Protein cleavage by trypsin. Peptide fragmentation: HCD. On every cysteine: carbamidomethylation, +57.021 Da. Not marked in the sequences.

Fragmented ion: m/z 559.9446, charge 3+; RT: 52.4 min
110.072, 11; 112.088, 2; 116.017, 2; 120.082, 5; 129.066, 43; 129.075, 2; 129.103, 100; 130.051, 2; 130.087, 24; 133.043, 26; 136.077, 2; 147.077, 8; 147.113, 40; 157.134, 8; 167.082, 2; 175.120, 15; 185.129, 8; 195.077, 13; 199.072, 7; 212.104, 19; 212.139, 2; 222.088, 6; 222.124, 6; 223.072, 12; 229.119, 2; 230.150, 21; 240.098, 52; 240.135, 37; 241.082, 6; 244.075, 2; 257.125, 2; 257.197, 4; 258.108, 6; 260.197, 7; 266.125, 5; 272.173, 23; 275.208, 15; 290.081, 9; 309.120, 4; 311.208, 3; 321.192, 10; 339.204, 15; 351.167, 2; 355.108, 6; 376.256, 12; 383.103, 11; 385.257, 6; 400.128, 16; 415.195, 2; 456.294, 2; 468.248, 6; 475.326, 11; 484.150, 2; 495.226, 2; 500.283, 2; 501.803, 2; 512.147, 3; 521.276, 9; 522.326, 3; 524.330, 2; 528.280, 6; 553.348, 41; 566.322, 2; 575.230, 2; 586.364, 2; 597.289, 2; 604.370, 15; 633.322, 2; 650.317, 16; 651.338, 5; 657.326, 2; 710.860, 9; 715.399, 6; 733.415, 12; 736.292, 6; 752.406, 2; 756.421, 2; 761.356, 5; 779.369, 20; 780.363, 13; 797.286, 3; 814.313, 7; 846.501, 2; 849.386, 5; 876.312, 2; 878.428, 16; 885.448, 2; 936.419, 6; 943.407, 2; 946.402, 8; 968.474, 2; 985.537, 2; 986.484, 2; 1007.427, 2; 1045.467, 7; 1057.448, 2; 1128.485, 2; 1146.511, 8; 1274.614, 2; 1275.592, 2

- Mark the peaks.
  112.09: imm. R-NH3, 129.10: y(1)-H2O, 130.09: y(1)-NH3, 133.04: imm. C(cam), 147.11: y(1), 240.10: b(2)-H2O, 241.08: b(2)-NH3, 257.20: y(2)-H2O, 258.11: b(2), 275.21: y(2), 376.26: y(3), 400.13: b(3)-H2O, 415.20: internal-EER, 475.33: y(4), 501.80: y(8)++, 528.28: internal-EERI, 566.32: y(9)++, 575.23: internal-CEER, 586.36: y(5)-H2O, 604.37: y(5), 710.86: y(11)++, 715.40: y(6)-H2O, 733.42: y(6), 814.31: b(6)-H2O, 846.50: y(7)

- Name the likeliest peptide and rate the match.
  EQCEERIEEVTKK
Certainty: high

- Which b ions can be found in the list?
  b2.

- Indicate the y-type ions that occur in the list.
  y1, y2, y3, y4, y5, y6, y7, y8, y9 and y11.

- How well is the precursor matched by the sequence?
  That is an error of +4.8 ppm, since the calculated m/z is 559.9419.

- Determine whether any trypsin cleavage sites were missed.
  The missed-cleavage count is 2, with no cut after R6 and K12.